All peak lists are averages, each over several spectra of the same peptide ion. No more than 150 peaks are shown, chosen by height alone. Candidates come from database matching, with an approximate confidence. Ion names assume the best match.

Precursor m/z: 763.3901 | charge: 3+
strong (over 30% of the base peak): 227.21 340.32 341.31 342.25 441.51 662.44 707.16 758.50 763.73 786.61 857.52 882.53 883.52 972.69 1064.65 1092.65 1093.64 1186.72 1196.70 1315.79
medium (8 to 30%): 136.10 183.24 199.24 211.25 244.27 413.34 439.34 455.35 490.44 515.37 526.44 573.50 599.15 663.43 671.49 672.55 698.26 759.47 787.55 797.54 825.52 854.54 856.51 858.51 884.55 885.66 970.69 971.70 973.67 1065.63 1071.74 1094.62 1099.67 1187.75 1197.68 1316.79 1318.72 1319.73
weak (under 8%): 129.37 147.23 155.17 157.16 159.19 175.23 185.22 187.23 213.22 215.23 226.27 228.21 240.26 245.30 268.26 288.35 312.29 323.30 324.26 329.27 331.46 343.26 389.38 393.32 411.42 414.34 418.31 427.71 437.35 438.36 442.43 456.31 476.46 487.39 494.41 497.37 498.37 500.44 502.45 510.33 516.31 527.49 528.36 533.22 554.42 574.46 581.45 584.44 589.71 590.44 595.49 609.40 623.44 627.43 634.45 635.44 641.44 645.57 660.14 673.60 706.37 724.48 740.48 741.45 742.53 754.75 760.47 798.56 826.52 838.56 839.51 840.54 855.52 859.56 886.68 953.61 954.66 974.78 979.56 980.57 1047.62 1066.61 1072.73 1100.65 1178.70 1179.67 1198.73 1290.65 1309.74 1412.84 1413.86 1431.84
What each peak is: 882.53 [b8] | 1092.65 [b10] | 1196.70 [y11] | 341.31 [y3] | 227.21 [y2-17] | 758.50 [y7] | 883.52 [b8+i] | 857.52 [y8] | 1093.64 [b10+i] | 662.44 [b6] | 1197.68 [y11+i] | 599.15 [y11^2] | 970.69 [y9] | 455.35 [y4] | 1071.74 [b20^2] | 136.10 [Y immonium] | 825.52 [b7] | 413.34 [b7^2] | 244.27 [y2] | 1318.72 [b12] | 759.47 [y7+i] | 671.49 [y6] | 515.37 [b5] | 858.51 [y8+i] | 971.70 [y9+i] | 797.54 [a7] | 1099.67 [y10] | 854.54 [a8] | 1319.73 [b12+i] | 663.43 [b6+i] | 490.44 [b9^2] | 438.36 [y4-17] | 826.52 [b7+i] | 329.27 [b3] | 840.54 [y8-17] | 741.45 [y7-17] | 584.44 [y5] | 839.51 [y8-18] | 1100.65 [y10+i] | 226.27 [y2-18] | 147.23 [y1] | 953.61 [y9-17] | 979.56 [b9] | 595.49 [b11^2] | 456.31 [y4+i] | 740.48 [y7-18] | 1431.84 [b13] | 497.37 [b5-18] | 516.31 [b5+i] | 437.35 [y4-18] | 1309.74 [y12]
Putative peptide: RGDSVFYGPLPELVSSENPPK (firm)
Modified residues: none
Theoretical neutral mass: 2287.1485 Da
Share of listed intensity explained: 49%

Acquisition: The sample was prepared from Zea mays. MS/MS fragmentation: HCD. MS2 resolution: low (0.5 m/z tolerance).